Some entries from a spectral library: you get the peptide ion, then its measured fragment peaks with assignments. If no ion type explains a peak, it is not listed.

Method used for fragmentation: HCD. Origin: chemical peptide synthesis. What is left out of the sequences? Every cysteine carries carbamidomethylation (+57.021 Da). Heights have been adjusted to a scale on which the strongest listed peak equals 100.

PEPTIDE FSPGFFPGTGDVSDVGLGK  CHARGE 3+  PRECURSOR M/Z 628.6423
```text
120.0805|100 = imm(F)
129.1019|38 = y1-H2O
130.0857|13 = y1-NH3
147.1125|22 = y1
186.1225|6 = y2-H2O
187.1070|10 = y2-NH3
204.1329|31 = y2
207.1122|46 = a2
235.1070|11 = b2
302.1491|48 = internal PGF
317.2182|11 = y3
374.2377|26 = y4
449.2184|10 = internal PGFF
473.3037|26 = y5
543.7767|9 = y12-H2O^2
588.3329|13 = y6
592.3041|20 = y13-H2O^2
665.8312|8 = y14-H2O^2
675.3650|35 = y7
774.4396|14 = y8
1086.5311|7 = y12-H2O
1183.6058|25 = y13-H2O
```
Est. probability: 0.99

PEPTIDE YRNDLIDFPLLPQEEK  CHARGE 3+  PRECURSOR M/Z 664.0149
```text
120.0810|47 = imm(F)
129.1025|4 = y1-H2O
130.0866|2 = y1-NH3
136.0759|4 = imm(Y)
147.1130|4 = y1
183.1494|20 = internal PL-CO
198.1239|2 = internal PQ-CO
211.1443|24 = internal PL
217.1341|2 = internal FP-CO
226.1188|10 = internal PQ
229.1188|6 = internal DL
245.1283|2 = internal FP
258.1455|3 = y2-H2O
275.1250|3 = b4^2
276.1560|4 = y2
303.1443|2 = b2-NH3
315.6586|5 = y5^2
324.2283|7 = internal PLL
331.6667|2 = b5^2
355.1613|14 = internal PQE
387.1904|8 = y3-H2O
405.1989|8 = y3
445.7230|4 = b7^2
468.2451|2 = internal LPQE
477.2688|16 = y8^2
484.2043|11 = internal PQEE
515.2482|2 = y4-H2O
516.2303|3 = y4-NH3
533.2579|4 = y4
549.2425|24 = b4
550.8033|2 = y9^2
567.7829|2 = b9^2
612.2971|5 = y5-H2O
630.3100|100 = y5
662.3265|30 = b5
678.3831|2 = internal PLLPQE
725.3817|2 = y6-H2O
743.3945|27 = y6
747.4178|3 = a6
775.4115|8 = b6
856.4797|13 = y7
890.4382|74 = b7
953.5317|27 = y8
1009.5150|4 = a8
1037.5063|23 = b8
1100.5994|2 = y9
1219.6506|3 = a10
1247.6418|4 = b10
```
Est. probability: 0.99

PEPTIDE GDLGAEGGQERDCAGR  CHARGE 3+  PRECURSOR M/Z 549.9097
```text
112.0867|2 = imm(R-NH3)
129.0660|6 = internal GA
133.0430|2 = imm(C(cam))
145.0612|3 = a2
158.0922|4 = y1-NH3
171.1128|7 = internal LG
173.0558|5 = b2
173.0918|5 = internal AE-CO
175.1191|9 = y1
186.0874|3 = internal GQ
201.0872|3 = internal AE
215.1142|3 = y2-NH3
232.1402|4 = y2
243.1086|4 = internal GGQ
258.1083|2 = internal QE
268.1288|2 = b3-H2O
286.1415|4 = b3
303.1776|4 = y3
325.1507|3 = b4-H2O
343.1588|2 = b4
367.6721|7 = y6^2
432.1942|2 = y7^2
463.2084|19 = y4
516.2191|2 = y9-NH3^2
524.7336|5 = y9^2
544.7319|4 = y10-NH3^2
553.2439|48 = y10^2
578.2362|8 = y5
608.7598|9 = y11-H2O^2
617.7648|33 = y11^2
653.2844|28 = y12^2
664.2762|2 = b13-H2O^2
672.7910|4 = y13-H2O^2
681.7946|100 = y13^2
717.3064|5 = y6-NH3
738.3364|8 = y14^2
846.3519|8 = y7-NH3
1031.4340|3 = y9-NH3
1088.4513|7 = y10-NH3
```
Est. probability: 0.99

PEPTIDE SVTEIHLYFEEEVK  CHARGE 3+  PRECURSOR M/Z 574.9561
```text
102.0546|1 = imm(E)
110.0711|9 = imm(H)
120.0806|2 = imm(F)
129.1019|5 = y1-H2O
130.0861|4 = y1-NH3
136.0756|3 = imm(Y)
147.1125|10 = y1
159.1124|100 = a2
173.1282|1 = internal VT-CO
187.1071|16 = b2
201.1228|1 = internal VT
203.1021|4 = internal TE-CO
223.1542|3 = internal IH-CO
228.1696|1 = y2-H2O
231.0967|11 = internal TE
246.1803|10 = y2
251.1492|10 = internal IH
259.0913|2 = internal EE
288.1545|1 = b3
325.1692|1 = b6-H2O^2
357.2117|1 = y3-H2O
362.1800|1 = internal EIH-H2O
364.2322|2 = internal IHL
375.2235|3 = y3
380.1918|2 = internal EIH
481.2396|11 = internal TEIH
504.2597|3 = y4
568.9518|1 = parent-H2O^3
597.2935|20 = y9^2
633.3068|4 = y5
649.3347|2 = b6-H2O
653.8358|9 = y10^2
709.3488|3 = y11-H2O^2
718.3548|3 = y11^2
759.8773|2 = y12-H2O^2
768.8809|37 = y12^2
780.3751|10 = y6
943.4378|23 = y7
1056.5232|19 = y8
1193.5779|8 = y9
1306.6598|2 = y10
```
Est. probability: 0.99

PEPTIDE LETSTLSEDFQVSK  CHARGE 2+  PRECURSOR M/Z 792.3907
```text
120.0805|14 = imm(F)
147.1120|19 = y1
215.1382|40 = a2
234.1437|35 = y2
243.1329|67 = b2
333.2138|11 = y3
344.1807|23 = b3
413.2001|19 = b4-H2O
514.2495|15 = b5-H2O
532.2593|12 = b5
568.2888|14 = y10-H2O^2
608.3360|15 = y5
671.3316|38 = y12^2
723.3634|12 = y6
852.4091|22 = y7
939.4372|100 = y8
1052.5219|73 = y9
1153.5695|62 = y10
1240.5967|28 = y11
1341.6528|58 = y12
```
Est. probability: 0.99

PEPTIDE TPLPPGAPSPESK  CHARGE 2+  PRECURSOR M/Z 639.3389
```text
102.0545|8 = imm(E)
129.1020|23 = y1-H2O
130.0858|7 = y1-NH3
147.1124|14 = y1
155.0807|9 = internal PG
171.1123|38 = a2
181.0967|7 = b2-H2O
183.1484|14 = internal PL-CO
185.0910|5 = internal PS
199.1070|53 = b2
211.1434|15 = internal PL
216.1338|6 = y2-H2O
217.0820|7 = internal ES
226.1174|11 = internal PGA
227.1019|15 = internal PE
234.1437|30 = y2
294.1795|21 = b3-H2O
312.1913|30 = b3
314.1356|7 = internal SPE
323.1692|21 = internal PPGA
409.2437|6 = b4
410.1998|7 = internal PGAPS
411.1868|7 = internal PSPE
435.2213|41 = y9^2
442.2281|6 = y4-H2O
460.2403|33 = y4
483.7466|93 = y10^2
507.2570|14 = internal PPGAPS
547.2668|8 = y5
626.3082|10 = y6-H2O
644.3222|57 = y6
715.3567|9 = y7
772.3843|34 = y8
851.4203|10 = y9-H2O
869.4331|86 = y9
948.4746|5 = y10-H2O
966.4865|100 = y10
```
Est. probability: 0.99